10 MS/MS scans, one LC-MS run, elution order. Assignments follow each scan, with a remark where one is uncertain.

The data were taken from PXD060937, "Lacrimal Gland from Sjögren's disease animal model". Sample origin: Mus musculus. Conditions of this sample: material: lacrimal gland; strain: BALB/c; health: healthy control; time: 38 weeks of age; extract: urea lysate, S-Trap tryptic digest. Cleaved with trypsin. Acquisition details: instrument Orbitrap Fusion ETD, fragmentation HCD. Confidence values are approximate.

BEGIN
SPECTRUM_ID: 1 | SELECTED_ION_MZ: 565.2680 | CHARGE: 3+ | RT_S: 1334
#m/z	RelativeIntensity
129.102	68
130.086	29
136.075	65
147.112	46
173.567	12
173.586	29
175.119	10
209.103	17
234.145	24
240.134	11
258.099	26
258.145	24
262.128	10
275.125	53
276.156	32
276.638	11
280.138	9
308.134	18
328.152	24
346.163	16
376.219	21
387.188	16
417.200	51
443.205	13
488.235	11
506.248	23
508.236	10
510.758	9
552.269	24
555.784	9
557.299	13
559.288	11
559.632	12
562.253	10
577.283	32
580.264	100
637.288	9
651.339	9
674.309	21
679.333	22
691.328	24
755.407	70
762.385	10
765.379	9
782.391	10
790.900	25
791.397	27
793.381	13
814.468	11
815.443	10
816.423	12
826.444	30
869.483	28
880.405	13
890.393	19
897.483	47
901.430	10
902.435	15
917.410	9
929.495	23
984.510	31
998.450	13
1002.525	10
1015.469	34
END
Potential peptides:
1) HHAAYVNN[Ammonia-loss]LNATEEK 0.50
2) HHAAYVNNLN[Ammonia-loss]ATEEK 0.25
Annotated peaks (best match):
147.112	y1
276.156	y2
506.248	y4
577.283	y5
691.328	y6
901.430	y8
1015.469	y9
508.236	y9^2
275.125	b2
346.163	b3
173.586	b3^2
417.200	b4
209.103	b4^2
580.264	b5
679.333	b6
793.381	b7
890.393	b8
129.102	y1-18
130.086	y1-17
258.145	y2-18
387.188	y3-18
488.235	y4-18
280.138	y5-18^2
674.309	y6-17
998.450	y9-17
328.152	b3-18
562.253	b5-18
552.269	a5
651.339	a6
765.379	a7
443.205	internal-HAAY
136.075	immonium Y

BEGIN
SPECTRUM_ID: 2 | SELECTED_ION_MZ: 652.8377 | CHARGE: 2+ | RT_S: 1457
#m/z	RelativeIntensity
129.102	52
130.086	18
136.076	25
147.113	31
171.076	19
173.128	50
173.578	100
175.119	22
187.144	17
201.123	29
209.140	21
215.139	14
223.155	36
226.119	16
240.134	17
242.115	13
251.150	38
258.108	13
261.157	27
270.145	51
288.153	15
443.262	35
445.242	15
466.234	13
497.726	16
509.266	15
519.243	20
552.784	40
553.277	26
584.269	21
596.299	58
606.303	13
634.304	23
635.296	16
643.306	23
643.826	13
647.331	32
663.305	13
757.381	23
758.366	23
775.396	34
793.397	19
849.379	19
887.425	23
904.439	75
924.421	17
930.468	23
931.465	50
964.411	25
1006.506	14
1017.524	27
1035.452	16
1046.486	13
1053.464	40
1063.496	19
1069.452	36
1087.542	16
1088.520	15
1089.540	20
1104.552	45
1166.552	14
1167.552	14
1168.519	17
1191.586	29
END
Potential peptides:
1) ISSIEQKEENK 0.99
Species: Mus musculus
Stretches of unproven order: none
Annotated peaks:
147.113	y1
261.157	y2
519.243	y4
647.331	y5
775.396	y6
904.439	y7
1017.524	y8
509.266	y8^2
1104.552	y9
552.784	y9^2
1191.586	y10
596.299	y10^2
201.123	b2
288.153	b3
129.102	y1-18
130.086	y1-17
757.381	y6-18
758.366	y6-17
887.425	y7-17
1087.542	y9-17
270.145	b3-18
173.128	a2
643.826	p-18^2
258.108	internal-EQ

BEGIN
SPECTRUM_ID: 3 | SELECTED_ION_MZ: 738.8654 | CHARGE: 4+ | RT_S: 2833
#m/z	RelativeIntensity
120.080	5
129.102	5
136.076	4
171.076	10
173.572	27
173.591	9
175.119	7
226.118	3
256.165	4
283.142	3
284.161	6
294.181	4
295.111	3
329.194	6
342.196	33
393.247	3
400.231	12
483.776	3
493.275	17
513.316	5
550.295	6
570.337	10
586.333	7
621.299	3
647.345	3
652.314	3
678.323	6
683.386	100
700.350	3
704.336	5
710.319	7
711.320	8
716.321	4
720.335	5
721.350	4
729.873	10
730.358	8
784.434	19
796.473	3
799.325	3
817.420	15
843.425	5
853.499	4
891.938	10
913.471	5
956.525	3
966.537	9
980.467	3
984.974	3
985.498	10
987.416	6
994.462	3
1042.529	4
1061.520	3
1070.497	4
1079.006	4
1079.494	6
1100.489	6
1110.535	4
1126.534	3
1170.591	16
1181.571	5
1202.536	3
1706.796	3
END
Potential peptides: unidentified

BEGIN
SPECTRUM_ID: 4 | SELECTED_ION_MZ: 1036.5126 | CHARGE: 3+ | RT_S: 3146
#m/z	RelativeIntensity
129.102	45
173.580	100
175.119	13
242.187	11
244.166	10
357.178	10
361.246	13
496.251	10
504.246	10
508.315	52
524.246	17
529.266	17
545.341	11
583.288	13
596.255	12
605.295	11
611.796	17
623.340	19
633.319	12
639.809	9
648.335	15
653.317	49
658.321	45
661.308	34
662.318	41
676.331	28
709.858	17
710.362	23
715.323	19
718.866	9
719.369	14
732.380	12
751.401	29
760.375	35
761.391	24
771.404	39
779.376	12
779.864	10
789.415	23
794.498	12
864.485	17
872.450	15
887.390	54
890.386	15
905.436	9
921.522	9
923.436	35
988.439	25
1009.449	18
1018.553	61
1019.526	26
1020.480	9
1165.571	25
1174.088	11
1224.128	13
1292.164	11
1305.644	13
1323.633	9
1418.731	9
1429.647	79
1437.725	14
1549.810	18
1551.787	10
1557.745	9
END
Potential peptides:
1) ALSDHHVYLEGTLLKPNMVTPGHAC[Methylthio]TQK selected as M+1 0.90
Stretches of unproven order: A1-H5, L9-E10, P16-V19, P21-H23, A24-K28
Annotated peaks:
596.255	y5
887.390	y8
988.439	y9
1429.647	y13
715.323	y13^2
1557.745	y14
779.376	y14^2
1174.088	y21^2
1292.164	y23^2
524.246	b5
661.308	b6
760.375	b7
923.436	b8
1165.571	b10
583.288	b10^2
611.796	b11^2
1323.633	b12
662.318	b12^2
718.866	b13^2
1549.810	b14
129.102	y1-18
905.436	b8-18
1305.644	b12-18
653.317	b12-18^2
1418.731	b13-18
709.858	b13-18^2
244.166	a3
496.251	a5
732.380	a7
242.187	internal-LK
710.362	b13-18^2 13C
719.369	b13^2 13C

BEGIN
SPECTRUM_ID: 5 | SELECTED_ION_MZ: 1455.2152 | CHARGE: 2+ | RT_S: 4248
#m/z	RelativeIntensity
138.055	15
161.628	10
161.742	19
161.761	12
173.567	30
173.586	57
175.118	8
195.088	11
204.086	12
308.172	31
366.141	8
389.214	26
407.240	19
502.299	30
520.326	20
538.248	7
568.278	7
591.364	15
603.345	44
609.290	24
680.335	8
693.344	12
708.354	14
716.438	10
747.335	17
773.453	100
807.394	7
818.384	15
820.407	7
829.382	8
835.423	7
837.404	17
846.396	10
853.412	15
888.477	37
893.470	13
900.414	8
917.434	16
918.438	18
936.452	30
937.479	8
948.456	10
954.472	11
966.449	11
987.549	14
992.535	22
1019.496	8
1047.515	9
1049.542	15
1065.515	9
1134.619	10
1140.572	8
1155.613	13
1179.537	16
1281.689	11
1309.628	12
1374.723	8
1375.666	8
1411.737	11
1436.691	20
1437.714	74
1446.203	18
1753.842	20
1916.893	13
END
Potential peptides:
1) GHIVLAGMNVYPSEFENIKEEYNVR selected as M+1 0.99
Species: Mus musculus
Stretches of unproven order: G1-H2, G7-M8, P12-I18, K19-E20, E21-V24
Annotated peaks:
175.118	y1
680.335	y5
937.479	y7
1753.842	y14
1916.893	y15
1065.515	y17^2
195.088	b2
308.172	b3
407.240	b4
520.326	b5
591.364	b6
893.470	b9
992.535	b10
1155.613	b11
1309.628	b23-17^2
1446.203	p-17^2

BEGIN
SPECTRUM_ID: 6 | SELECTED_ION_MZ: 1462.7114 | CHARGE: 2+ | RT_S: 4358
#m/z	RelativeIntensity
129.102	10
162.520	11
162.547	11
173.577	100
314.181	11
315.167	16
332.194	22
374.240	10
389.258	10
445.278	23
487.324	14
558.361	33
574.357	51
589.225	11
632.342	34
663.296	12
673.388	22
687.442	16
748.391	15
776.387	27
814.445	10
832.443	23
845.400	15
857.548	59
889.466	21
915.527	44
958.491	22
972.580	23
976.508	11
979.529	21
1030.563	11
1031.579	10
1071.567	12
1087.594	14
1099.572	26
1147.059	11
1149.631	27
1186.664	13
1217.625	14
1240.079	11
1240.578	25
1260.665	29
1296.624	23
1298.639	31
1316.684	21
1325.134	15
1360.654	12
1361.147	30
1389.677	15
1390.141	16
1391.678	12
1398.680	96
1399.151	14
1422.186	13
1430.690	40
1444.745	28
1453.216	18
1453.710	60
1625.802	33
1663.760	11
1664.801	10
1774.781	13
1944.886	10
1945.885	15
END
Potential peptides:
1) KFIQDSIFGLC[Methylthio]PHMTEDNKDLIQGK selected as M+1 0.99
Species: Mus musculus
Stretches of unproven order: K1-I3, Q4-D5, S6-F8, G9-L10, P12-H13, T15-E16, N18-K19, G24-K25
Annotated peaks:
332.194	y3
445.278	y4
558.361	y5
673.388	y6
915.527	y8
1030.563	y9
1260.665	y11
1391.678	y12
1625.802	y14
1774.781	y15
1944.886	y17
389.258	b3
632.342	b5
979.529	b8
1149.631	b10
1298.639	b11
1663.760	b14
1240.079	b21^2
1296.624	b22^2
1360.654	b23^2
129.102	y1-18
314.181	y3-18
315.167	y3-17
814.445	b7-18
1453.216	p-18^2
1453.710	p-17^2
1240.578	b21^2 13C
1361.147	b23^2 13C
1945.885	y17 13C

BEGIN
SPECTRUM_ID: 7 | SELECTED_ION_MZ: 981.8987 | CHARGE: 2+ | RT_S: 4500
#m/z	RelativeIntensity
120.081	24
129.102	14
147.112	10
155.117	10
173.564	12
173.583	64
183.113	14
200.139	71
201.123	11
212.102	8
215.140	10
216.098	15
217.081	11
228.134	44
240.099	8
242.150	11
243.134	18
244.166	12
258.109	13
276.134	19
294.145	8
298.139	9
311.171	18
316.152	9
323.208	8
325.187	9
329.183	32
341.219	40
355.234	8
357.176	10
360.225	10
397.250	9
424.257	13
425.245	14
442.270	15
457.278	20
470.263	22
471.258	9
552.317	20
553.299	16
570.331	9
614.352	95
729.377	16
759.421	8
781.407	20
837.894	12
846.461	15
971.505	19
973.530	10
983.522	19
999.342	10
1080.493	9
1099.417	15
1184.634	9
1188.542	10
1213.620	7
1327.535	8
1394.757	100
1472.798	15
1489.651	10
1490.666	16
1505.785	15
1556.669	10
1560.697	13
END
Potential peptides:
1) FQMTQEVVC[Methylthio]DEC[Methylthio]PNVK selected as M+1 0.55
Annotated peaks:
147.112	y1
360.225	y3
457.278	y4
999.342	y8
276.134	b2
129.102	y1-18
120.081	immonium F

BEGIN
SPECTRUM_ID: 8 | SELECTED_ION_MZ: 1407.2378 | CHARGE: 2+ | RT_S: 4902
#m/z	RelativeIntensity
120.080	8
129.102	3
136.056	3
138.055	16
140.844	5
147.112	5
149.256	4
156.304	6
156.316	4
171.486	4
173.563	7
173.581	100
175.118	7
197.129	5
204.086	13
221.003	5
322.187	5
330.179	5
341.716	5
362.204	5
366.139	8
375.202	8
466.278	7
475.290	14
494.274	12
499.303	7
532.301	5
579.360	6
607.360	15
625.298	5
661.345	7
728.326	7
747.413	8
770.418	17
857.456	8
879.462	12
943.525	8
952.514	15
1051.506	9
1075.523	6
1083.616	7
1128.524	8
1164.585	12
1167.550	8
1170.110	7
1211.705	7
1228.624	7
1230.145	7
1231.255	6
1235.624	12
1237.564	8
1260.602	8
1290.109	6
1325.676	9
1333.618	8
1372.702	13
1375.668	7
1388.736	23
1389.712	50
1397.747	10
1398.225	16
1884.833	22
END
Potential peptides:
1) ALTAHLYSLLQTQHALGDAFADLSQK selected as M+1 0.99
Species: Mus musculus
Stretches of unproven order: A1-A4, Q11-Q13, G17-D18, A19-F20, A21-D22, S24-Q25
Annotated peaks:
147.112	y1
362.204	y3
475.290	y4
661.345	y6
879.462	y8
1051.506	y10
1164.585	y11
1235.624	y12
1372.702	y13
1228.624	y22^2
494.274	b5
607.360	b6
770.418	b7
857.456	b8
1083.616	b10
129.102	y1-18
952.514	b9-18
466.278	a5
579.360	a6
1397.747	p-18^2
1398.225	p-17^2
322.187	internal-AHL
120.080	immonium F

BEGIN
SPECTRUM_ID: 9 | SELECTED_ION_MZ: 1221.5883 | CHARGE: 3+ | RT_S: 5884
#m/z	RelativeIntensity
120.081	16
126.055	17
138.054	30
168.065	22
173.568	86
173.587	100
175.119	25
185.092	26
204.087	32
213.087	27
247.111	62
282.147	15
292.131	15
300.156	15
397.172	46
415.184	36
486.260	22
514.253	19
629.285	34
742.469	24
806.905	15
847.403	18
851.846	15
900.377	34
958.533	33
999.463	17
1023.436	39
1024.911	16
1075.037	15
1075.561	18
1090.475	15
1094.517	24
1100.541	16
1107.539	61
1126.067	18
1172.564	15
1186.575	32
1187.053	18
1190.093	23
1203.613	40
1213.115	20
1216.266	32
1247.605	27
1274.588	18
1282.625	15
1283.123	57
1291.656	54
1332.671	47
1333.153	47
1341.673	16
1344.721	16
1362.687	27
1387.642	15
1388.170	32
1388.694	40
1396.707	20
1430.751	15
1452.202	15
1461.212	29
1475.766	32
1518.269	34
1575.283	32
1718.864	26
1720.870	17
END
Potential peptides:
1) LADDVDLEQVAN[Deamidated]ETHGHVGADLAALC[Methylthio]SEAALQAIR 0.95
Species: Mus musculus
Stretches of unproven order: L1-D3, E13-T14, H15-V18, G19-D21, A24-L25, S27-E28, A29-I34
Annotated peaks:
175.119	y1
742.469	y7
958.533	y9
1107.539	y10
1291.656	y12
1362.687	y13
1475.766	y14
1718.864	y17
1075.037	y21^2
1190.093	y23^2
1247.605	y24^2
1283.123	y25^2
1332.671	y26^2
1396.707	y27^2
1461.212	y28^2
1575.283	y30^2
300.156	b3
415.184	b4
514.253	b5
629.285	b6
999.463	b9
1094.517	b21^2
1186.575	b23^2
1203.613	y11-17
1274.588	y25-17^2
1388.170	y27-17^2
1452.202	y28-18^2
282.147	b3-18
397.172	b4-18
1387.642	b27-18^2
486.260	a5

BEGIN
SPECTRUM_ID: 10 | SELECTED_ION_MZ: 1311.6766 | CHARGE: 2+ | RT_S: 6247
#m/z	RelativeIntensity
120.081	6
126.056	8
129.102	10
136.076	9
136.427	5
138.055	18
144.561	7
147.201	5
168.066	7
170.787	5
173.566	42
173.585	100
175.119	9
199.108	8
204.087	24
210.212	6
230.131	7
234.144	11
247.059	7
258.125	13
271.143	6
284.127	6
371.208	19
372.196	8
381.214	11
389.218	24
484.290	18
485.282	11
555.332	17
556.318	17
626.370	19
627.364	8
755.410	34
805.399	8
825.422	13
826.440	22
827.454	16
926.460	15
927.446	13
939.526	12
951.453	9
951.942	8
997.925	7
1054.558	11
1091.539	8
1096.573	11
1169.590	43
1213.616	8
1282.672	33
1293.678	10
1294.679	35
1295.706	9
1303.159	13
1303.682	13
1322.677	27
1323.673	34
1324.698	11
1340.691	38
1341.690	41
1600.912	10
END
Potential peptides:
1) QFLLAAEAID[Dehydrated]DIPFGITSNSGVFSK 0.35
2) QFLLAAEAIDD[Dehydrated]IPFGITSNSGVFSK 0.30
3) QFLLAAE[Dehydrated]AIDDIPFGITSNSGVFSK 0.25
Species: Mus musculus
Annotated peaks (best match):
234.144	y2
381.214	y3
825.422	y8
926.460	y9
1096.573	y11
1340.691	y13
389.218	b3
1054.558	b10
1169.590	b11
1282.672	b12
129.102	y1-18
1322.677	y13-18
1323.673	y13-17
258.125	b2-18
371.208	b3-18
372.196	b3-17
484.290	b4-18
485.282	b4-17
555.332	b5-18
556.318	b5-17
626.370	b6-18
755.410	b7-18
826.440	b8-18
939.526	b9-18
1303.159	p-17^2
120.081	immonium F
1341.690	y13 13C